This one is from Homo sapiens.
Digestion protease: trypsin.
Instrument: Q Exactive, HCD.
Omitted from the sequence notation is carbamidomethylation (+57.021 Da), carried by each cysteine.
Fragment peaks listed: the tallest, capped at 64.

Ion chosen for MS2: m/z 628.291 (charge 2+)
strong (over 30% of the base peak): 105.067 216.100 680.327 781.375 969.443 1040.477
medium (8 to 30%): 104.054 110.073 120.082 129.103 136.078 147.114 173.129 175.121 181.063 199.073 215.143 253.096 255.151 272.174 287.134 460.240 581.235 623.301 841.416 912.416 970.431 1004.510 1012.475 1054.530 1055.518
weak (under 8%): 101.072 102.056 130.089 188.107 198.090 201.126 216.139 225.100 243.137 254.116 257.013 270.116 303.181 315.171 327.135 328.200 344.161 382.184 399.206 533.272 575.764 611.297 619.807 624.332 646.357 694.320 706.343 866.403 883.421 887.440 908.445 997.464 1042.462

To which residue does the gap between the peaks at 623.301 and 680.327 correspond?
The gap is 57.026, which matches glycine (G), residue mass 57.021.

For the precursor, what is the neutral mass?
Multiplying (m/z − 1.00728) by 2 gives a neutral mass of 1254.567 Da.

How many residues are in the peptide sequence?
Number of residues: 12.

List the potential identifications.
SQAGMTGYGMPR
ID confidence: 99%
Could also be: none

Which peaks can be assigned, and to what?
ion	m/z
y1	175.121
y2	272.174
y4	460.240
y5	623.301
y6	680.327
y7	781.375
y8	912.416
y9	969.443
y10	1040.477
b2	216.100
b4	344.161
y2-NH3	255.151
y7-H2O++	382.184
y11-H2O++	575.764
b2-H2O	198.090
b2-NH3	199.073
b4-NH3	327.135
a2	188.107
Imm-Q	101.072
Imm-M	104.054
Imm-Y	136.078

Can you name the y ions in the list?
y1, y2, y4, y5, y6, y7, y8, y9 and y10.

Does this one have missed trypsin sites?
No missed sites.